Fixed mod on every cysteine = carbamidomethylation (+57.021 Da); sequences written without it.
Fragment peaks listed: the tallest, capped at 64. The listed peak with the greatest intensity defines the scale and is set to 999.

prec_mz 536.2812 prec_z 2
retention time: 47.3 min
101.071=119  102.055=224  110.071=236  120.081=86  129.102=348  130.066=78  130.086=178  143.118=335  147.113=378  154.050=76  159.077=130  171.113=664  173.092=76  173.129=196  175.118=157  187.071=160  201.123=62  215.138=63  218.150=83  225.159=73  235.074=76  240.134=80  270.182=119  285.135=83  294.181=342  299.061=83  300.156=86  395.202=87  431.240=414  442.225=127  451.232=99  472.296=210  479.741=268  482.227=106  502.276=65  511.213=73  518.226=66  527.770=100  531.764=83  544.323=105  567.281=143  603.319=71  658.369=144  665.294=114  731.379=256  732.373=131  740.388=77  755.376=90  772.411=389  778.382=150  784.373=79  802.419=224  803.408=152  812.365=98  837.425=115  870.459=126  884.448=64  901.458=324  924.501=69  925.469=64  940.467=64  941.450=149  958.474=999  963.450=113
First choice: LGENNIHFK - very strong
Mods: none; Elemental formula: C48H74N14O14; Mass error: -2.8 ppm; Cleavages seen: 8 of 8; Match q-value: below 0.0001; Neutral mass: 1070.548 Da; Residues whose order the peaks leave open: none
Matched peaks:
* 958.474 = y8
* 171.113 = b2
* 431.240 = y3
* 772.411 = y6
* 147.113 = y1
* 129.102 = y1-18
* 294.181 = y2
* 143.118 = a2
* 901.458 = y7
* 479.741 = y8^2
* 110.071 = imm. H
* 102.055 = imm. E
* 130.086 = y1-17
* 187.071 = int GE
* 778.382 = b7
* 941.450 = y8-17
* 658.369 = y5
* 159.077 = int GE-28
* 442.225 = y7-18^2
* 544.323 = y4
* 527.770 = parent-17^2
* 451.232 = y7^2
* 120.081 = imm. F
* 300.156 = b3
* 285.135 = int HF
* 511.213 = b5-17
* 940.467 = y8-18

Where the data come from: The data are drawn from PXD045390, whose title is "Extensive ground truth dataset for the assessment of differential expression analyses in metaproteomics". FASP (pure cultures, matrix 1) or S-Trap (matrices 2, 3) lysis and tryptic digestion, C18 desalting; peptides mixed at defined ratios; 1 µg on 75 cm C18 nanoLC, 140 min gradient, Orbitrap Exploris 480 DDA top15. The proteins underwent trypsin digestion. MS instrument: Orbitrap Exploris 480 | fragmentation: HCD.